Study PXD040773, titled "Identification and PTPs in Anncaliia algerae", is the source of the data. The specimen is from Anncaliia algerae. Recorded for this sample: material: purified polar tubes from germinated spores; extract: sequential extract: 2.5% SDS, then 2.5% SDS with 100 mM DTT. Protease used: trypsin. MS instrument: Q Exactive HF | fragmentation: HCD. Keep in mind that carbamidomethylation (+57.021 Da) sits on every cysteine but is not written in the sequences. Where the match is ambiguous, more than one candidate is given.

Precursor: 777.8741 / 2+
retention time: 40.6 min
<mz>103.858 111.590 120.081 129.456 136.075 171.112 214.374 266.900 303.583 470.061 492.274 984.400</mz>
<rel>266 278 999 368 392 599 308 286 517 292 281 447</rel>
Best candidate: GLLSSLDCFLNCR
Reliability: 60%
Fragment matches:
m/z 120.081: F immonium
m/z 171.112: b2
m/z 984.400: y7